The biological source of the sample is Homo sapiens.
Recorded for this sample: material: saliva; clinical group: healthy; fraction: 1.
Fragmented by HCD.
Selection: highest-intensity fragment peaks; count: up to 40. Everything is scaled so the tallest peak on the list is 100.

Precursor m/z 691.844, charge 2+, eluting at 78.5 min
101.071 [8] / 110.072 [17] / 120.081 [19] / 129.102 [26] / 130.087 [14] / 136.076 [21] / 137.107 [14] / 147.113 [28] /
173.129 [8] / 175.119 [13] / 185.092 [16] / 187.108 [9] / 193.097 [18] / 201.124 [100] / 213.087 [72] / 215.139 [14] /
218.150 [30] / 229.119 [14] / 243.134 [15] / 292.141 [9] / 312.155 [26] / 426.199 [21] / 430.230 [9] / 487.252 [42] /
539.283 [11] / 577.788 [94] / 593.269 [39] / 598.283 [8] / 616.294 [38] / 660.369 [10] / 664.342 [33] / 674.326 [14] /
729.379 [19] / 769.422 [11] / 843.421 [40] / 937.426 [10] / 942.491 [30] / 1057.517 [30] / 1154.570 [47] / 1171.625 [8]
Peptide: EVPDVNIEGPDAK
Estimated confidence: 0.99
Mods: none; Intensity explained: 74%; Bonds covered: 10 of 12; Source protein: Neuroblast differentiation-associated protein AHNAK (AHNAK, Q09666); Precursor neutral mass: 1381.673 Da
Ions assigned:
101.071 [8] = ? / 110.072 [17] = ? / 120.081 [19] = ? / 129.102 [26] = y1-H2O / 130.087 [14] = y1-NH3 / 136.076 [21] = ? / 137.107 [14] = ? / 147.113 [28] = y1 /
173.129 [8] = ? / 175.119 [13] = ? / 185.092 [16] = internal-PD-CO / 187.108 [9] = ? / 193.097 [18] = ? / 201.124 [100] = a2 / 213.087 [72] = internal-PD / 215.139 [14] = internal-IE-CO /
218.150 [30] = y2 / 229.119 [14] = b2 / 243.134 [15] = internal-IE / 292.141 [9] = ? / 312.155 [26] = internal-VPD / 426.199 [21] = internal-PDVN / 430.230 [9] = y4 / 487.252 [42] = y5 /
539.283 [11] = internal-PDVNI / 577.788 [94] = y11^2+ / 593.269 [39] = ? / 598.283 [8] = y6-H2O / 616.294 [38] = y6 / 660.369 [10] = ? / 664.342 [33] = ? / 674.326 [14] = ? /
729.379 [19] = y7 / 769.422 [11] = ? / 843.421 [40] = y8 / 937.426 [10] = ? / 942.491 [30] = y9 / 1057.517 [30] = y10 / 1154.570 [47] = y11 / 1171.625 [8] = ?